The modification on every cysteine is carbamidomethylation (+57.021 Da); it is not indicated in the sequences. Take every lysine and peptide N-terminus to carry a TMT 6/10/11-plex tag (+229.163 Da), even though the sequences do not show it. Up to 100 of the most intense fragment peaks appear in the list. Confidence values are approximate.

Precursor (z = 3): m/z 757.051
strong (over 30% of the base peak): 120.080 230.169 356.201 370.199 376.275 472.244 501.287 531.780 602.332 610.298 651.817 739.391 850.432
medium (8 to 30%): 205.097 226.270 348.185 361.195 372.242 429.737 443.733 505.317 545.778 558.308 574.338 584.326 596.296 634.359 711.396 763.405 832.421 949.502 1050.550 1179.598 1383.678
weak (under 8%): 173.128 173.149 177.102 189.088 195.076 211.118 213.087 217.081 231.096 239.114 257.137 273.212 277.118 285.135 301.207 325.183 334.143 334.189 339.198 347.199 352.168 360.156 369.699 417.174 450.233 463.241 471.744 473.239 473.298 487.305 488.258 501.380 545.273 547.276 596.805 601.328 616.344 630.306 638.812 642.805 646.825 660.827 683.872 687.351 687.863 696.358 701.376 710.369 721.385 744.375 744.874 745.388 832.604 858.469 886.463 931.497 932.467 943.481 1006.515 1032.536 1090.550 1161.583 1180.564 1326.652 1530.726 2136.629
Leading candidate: AAETHFGFETVSEEEK
Certainty: very high
PTMs: only the fixed ones
Chemical formula: C95[13C]8H155N21[15N]2O34
Calculated mass: 2268.1316 Da
Cleavages seen: 15 of 15
Source protein: 2-methoxy-6-polyprenyl-1,4-benzoquinol methylase, mitochondrial (COQ5, Q5HYK3)
Protein positions: 49-64
Marked peaks:
m/z 376.275: y_1
m/z 505.317: y_2
m/z 634.359: y_3
m/z 763.405: y_4
m/z 850.432: y_5
m/z 949.502: y_6
m/z 1050.550: y_7
m/z 1179.598: y_8
m/z 1326.652: y_9
m/z 1383.678: y_10
m/z 301.207: b_1
m/z 372.242: b_2
m/z 501.287: b_3
m/z 602.332: b_4
m/z 739.391: b_5
m/z 370.199: b_5(2+)
m/z 886.463: b_6
m/z 443.733: b_6(2+)
m/z 943.481: b_7
m/z 472.244: b_7(2+)
m/z 1090.550: b_8
m/z 545.778: b_8(2+)
m/z 610.298: b_9(2+)
m/z 660.827: b_10(2+)
m/z 487.305: y_2-H2O
m/z 616.344: y_3-H2O
m/z 745.388: y_4-H2O
m/z 832.421: y_5-H2O
m/z 931.497: y_6-H2O
m/z 932.467: y_6-NH3
m/z 1032.536: y_7-H2O
m/z 1161.583: y_8-H2O
m/z 584.326: b_4-H2O
m/z 721.385: b_5-H2O
m/z 361.195: b_5-H2O(2+)
m/z 463.241: b_7-H2O(2+)
m/z 651.817: b_10-H2O(2+)
m/z 744.874: b_12-H2O(2+)
m/z 273.212: a_1
m/z 574.338: a_4
m/z 711.396: a_5
m/z 858.469: a_6
m/z 177.102: int. FG-CO
m/z 189.088: int. SE-CO
m/z 205.097: int. FG
m/z 211.118: int. TH-CO
m/z 213.087: int. ET-H2O
m/z 217.081: int. SE
m/z 231.096: int. ET
m/z 239.114: int. TH
m/z 257.137: int. HF-CO
m/z 277.118: int. FE
m/z 285.135: int. HF
m/z 120.080: immonium F
m/z 230.169: tag ion

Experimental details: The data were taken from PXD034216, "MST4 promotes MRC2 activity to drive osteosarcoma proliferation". Sample origin: Homo sapiens. Recorded for this sample: strain: SaOS-2; material: osteosarcoma cells; tmt mix: MST4 overexpression and empty vector control, three replicates each. Cleavage enzyme: trypsin. Fragmentation was carried out by HCD, with Orbitrap Fusion as the instrument.